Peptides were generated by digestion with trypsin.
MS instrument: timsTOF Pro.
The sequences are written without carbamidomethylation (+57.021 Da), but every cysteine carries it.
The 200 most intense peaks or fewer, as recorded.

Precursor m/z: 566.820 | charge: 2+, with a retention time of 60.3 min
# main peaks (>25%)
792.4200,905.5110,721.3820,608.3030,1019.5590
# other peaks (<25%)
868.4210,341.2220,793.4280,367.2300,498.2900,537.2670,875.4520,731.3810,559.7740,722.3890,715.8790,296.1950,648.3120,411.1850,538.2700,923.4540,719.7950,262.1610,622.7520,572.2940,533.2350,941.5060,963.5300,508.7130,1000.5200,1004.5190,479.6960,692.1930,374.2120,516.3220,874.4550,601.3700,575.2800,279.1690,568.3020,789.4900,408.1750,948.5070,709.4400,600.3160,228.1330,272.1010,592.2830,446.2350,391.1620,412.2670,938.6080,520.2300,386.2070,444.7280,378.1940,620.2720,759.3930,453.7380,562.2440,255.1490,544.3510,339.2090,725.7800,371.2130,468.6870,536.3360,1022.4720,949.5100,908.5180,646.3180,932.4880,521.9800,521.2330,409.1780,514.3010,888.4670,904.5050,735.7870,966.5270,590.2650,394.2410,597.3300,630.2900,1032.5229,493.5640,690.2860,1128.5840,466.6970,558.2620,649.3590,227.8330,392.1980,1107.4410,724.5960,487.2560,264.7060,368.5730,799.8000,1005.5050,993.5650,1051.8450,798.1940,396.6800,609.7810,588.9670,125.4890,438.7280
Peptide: LNLAIAEFNK
Estimated probability: 0.99
Modified residues: none; Formula: C52H85N13O15; Theoretical neutral mass: 1131.6288 Da; Bonds covered: 6 of 9; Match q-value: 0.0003
Peak labels: 228.1330 = b2, 341.2220 = b3, 391.1620 = int(EFN), 394.2410 = b4-18, 520.2300 = y4-17, 537.2670 = y4, 538.2700 = y4+i, 608.3030 = y5, 721.3820 = y6, 722.3890 = y6+i, 792.4200 = y7, 793.4280 = y7+i, 888.4670 = y8-17, 905.5110 = y8, 1019.5590 = y9